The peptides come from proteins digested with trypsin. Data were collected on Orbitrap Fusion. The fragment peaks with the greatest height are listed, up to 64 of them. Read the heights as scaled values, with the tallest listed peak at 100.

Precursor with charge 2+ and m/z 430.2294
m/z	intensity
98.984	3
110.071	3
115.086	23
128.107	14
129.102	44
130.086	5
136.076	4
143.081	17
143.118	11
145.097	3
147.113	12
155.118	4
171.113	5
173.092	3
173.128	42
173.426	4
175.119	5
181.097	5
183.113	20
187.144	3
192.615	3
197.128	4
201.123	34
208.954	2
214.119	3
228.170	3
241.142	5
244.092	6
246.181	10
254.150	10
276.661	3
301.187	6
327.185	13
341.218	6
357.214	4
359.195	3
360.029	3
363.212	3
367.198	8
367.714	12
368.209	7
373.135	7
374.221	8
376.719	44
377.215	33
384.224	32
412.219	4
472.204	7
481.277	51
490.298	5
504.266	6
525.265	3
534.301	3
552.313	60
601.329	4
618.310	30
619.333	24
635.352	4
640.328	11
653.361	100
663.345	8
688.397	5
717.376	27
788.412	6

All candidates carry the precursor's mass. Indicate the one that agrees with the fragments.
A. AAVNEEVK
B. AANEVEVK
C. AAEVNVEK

The answer is A.

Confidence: 99%
Fragment ions: 147.113: y1 +K, 246.181: y2 +V, 504.266: y4 +EE, 618.310: y5 +N, 717.376: y6 +V, 359.195: y6^2+, 788.412: y7 +A, 143.081: b2 +AA, 129.102: y1-18, 130.086: y1-17, 228.170: y2-18, 357.214: y3-18, 115.086: a2